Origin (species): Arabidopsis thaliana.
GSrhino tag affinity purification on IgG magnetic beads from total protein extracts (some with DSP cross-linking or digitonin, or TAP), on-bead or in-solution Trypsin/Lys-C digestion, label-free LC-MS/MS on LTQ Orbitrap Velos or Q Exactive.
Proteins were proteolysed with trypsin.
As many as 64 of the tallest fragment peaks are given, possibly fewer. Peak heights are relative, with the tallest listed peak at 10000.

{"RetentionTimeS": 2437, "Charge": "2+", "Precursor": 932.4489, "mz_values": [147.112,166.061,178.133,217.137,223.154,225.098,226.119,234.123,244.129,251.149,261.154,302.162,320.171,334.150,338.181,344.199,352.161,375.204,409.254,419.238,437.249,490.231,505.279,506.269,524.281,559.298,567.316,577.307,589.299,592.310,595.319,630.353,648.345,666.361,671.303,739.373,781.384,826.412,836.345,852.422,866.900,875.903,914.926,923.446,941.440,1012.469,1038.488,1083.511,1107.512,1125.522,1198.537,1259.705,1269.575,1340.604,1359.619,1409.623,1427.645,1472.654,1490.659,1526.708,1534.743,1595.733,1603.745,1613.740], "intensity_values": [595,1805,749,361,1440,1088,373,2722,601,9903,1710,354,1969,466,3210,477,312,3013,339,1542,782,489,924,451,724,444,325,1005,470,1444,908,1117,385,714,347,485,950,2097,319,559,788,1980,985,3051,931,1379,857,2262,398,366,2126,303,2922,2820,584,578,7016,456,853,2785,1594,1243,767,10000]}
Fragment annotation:
ion	m/z
y1	147.112
y2	261.154
y4	505.279
y5	592.310
y6	739.373
y7	826.412
y8	941.440
y9	1012.469
y10	1083.511
y11	1198.537
y12	1269.575
y13	1340.604
y14	1427.645
y15	1526.708
y16	1613.740
y17^2+	875.903
b2	251.149
b3	338.181
b4	437.249
b5	524.281
b6	595.319
b7	666.361
b8	781.384
b9	852.422
b10	923.446
b11	1038.488
b12	1125.522
b14	1359.619
b15	1490.659
b16	1603.745
y2-NH3	244.129
y14-H2O	1409.623
y16-H2O	1595.733
y17-H2O^2+	866.900
b3-H2O	320.171
b4-H2O	419.238
b5-H2O	506.269
b6-H2O	577.307
b7-H2O	648.345
b12-H2O	1107.512
b14-H2O^2+	671.303
b15-H2O	1472.654
a2	223.154
a4	409.254
int HS	225.098
ID: LHSVSAADAADSFSMLNK, 0.99
PTMs: none
Elemental formula: C79H126N22O28S
Error: -0.0 ppm
Intensity explained: 82%
Bond coverage: 17 of 17
Observed mass: 1862.883 Da
Order taken from the database: none